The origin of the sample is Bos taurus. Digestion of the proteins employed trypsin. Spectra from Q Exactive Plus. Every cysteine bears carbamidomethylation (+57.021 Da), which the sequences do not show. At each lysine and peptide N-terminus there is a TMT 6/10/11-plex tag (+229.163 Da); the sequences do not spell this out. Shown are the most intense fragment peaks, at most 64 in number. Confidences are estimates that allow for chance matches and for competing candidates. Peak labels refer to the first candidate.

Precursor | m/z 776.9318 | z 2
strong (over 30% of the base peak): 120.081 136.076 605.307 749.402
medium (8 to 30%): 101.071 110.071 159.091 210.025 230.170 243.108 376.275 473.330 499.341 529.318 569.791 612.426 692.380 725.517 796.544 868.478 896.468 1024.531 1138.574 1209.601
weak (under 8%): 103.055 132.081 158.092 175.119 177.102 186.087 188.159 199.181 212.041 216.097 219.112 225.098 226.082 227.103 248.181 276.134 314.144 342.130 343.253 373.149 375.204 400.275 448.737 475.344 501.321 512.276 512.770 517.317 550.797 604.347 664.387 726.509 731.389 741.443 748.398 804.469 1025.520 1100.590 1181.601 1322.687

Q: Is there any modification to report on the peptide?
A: No, none.

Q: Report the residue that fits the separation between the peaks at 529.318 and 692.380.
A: The gap amounts to 163.062; the matching residue is tyrosine (Y) at residue mass 163.063.

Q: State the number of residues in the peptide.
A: 12 amino acid residues.

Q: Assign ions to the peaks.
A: 804.469: y7+; 343.253: b1+; 400.275: b2+; 529.318: b3+; 692.380: b4+; 749.402: b5+; 896.468: b6+; 1024.531: b7+; 1138.574: b8+; 1209.601: b9+; 1322.687: b10+; 731.389: b5-H2O+; 501.321: a3+; 664.387: a4+; 868.478: a6+; 158.092: int NA-CO; 186.087: int NA; 243.108: int QN; 276.134: int FQ; 314.144: int QNA; 101.071: imm Q; 120.081: imm F; 136.076: imm Y; 230.170: cleaved tag

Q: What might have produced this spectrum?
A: LGEYGFQNALIV, probability 99%

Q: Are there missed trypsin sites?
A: Missed cleavages: none.

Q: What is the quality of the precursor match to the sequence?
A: We calculate m/z 776.9323, so the error is -0.6 ppm.